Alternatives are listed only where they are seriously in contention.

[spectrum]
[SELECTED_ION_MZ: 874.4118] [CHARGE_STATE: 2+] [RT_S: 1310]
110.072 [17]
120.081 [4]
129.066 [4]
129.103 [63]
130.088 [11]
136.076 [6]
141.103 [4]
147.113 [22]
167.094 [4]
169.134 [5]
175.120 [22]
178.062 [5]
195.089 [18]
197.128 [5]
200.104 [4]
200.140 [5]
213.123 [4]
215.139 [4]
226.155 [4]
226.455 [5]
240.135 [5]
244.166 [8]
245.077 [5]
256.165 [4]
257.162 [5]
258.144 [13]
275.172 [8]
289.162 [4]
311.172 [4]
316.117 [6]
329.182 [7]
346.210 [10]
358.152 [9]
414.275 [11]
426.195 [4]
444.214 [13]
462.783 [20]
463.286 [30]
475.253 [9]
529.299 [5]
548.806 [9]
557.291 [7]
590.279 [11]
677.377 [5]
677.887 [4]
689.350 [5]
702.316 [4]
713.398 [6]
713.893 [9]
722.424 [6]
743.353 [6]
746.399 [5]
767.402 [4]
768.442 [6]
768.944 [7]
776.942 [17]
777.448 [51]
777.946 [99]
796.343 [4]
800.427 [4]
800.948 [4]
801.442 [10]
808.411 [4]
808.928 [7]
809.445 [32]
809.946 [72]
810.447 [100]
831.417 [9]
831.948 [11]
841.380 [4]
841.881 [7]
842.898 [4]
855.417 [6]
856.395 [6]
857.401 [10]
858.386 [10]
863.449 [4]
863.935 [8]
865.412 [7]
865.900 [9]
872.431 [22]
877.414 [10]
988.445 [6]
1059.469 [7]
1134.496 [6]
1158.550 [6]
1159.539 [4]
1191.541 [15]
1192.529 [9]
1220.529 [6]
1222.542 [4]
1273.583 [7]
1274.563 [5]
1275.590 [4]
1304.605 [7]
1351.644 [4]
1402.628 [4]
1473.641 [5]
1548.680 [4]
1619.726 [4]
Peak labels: y1 +K (147.113), y2 +Q (275.172), y3 +A (346.210), y4 +E (475.253), y5 +D (590.279), y6 +V (689.350), y8 +GM (877.414), y10 +EQ (1134.496), y11 +G (1191.541), y12 +L (1304.605), y14 +ED (1548.680), y15 +A (1619.726), b2 +KA (200.140), b3 +E (329.182), b4 +D (444.214), b5 +L (557.291), b7 +GE (743.353), b10 +QGM (1059.469), b11 +V (1158.550), b12 +D (1273.583), b13 +E (1402.628), b14 +A (1473.641), y1-H2O (129.103), y1-NH3 (130.088), y2-H2O (257.162), y2-NH3 (258.144), y9-NH3 (988.445), b3-H2O (311.172), b4-H2O (426.195), a5 (529.299), prec-H2O++ (865.412), prec-NH3++ (865.900), internal AED (316.117)
Best match: KAEDLGEQGMVDEAQK
Assignment confidence: 99%
Lower-ranked matches: none in contention
Mods: none
Calculated mass: 1746.8094 Da
Precursor mass error: -0.2 ppm
Intensity explained: 28%
Measured neutral mass: 1746.809 Da
Order not fixed by the main ion series: G9-M10

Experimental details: Protease used: trypsin. Fragment ions were generated by HCD.